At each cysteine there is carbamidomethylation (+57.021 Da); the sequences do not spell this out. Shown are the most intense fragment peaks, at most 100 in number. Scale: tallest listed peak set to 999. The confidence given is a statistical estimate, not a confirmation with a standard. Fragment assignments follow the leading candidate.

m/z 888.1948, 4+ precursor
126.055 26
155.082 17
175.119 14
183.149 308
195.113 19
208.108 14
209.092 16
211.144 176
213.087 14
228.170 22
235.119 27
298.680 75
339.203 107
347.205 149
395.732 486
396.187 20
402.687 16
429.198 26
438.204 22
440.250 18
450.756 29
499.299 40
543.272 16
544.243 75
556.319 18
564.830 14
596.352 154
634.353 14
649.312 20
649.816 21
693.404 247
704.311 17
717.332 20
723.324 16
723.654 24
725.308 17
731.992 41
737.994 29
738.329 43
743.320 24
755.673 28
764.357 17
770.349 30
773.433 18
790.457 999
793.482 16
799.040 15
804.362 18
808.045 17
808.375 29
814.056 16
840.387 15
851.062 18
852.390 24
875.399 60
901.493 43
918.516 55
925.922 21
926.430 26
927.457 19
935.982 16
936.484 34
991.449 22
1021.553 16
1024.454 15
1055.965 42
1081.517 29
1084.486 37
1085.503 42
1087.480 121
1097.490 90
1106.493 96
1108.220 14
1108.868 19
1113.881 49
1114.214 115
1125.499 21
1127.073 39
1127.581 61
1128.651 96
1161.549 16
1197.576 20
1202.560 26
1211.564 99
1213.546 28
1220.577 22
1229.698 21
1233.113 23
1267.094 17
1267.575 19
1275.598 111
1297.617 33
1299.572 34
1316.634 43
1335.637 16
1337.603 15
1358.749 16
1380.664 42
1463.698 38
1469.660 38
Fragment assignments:
175.12: y1+
499.30: y4+
596.35: y5+
298.68: y5++
693.40: y6+
347.21: y6++
790.46: y7+
395.73: y7++
918.52: y8+
1128.65: y10+
564.83: y10++
1229.70: y11+
1358.75: y12+
935.98: y16++
1127.07: y20++
1233.11: y22++
1113.88: y32+++
211.14: b2+
543.27: b12++
1297.62: b14+
649.31: b14++
1211.56: b24++
808.05: b24+++
840.39: b25+++
1316.63: b26++
1380.66: b27++
773.43: y7-NH3+
901.49: y8-NH3+
556.32: y10-NH3++
1202.56: b24-H2O++
183.15: a2+
155.08: int(PG)
195.11: int(PP)
213.09: int(PD)
235.12: int(PH)
339.20: int(PLQ)
396.19: int(PGPGS)
440.25: int(TPLQ)
743.32: int(PHFMET)
649.82: b14++ iso1
808.38: b24+++ iso1
936.48: y16++ iso1
1114.21: y32+++ iso1
1127.58: y20++ iso1
Interpretation: PLPGPGSPSHSAPDPDGLPHFMETPLQPPPPVQR
ID confidence: fairly confident, 90%
Modified residues: none
Molecular formula: C160H241N43O47S
Monoisotopic mass: 3548.7511 Da
Precursor error: -0.3 ppm
Matched intensity: 69%
Order not fixed by the main ion series: P1-L2, P3-A12, P13-D14, P15-L18, P19-M22, P31-Q33

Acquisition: The material is from Homo sapiens. Which fragmentation method? HCD.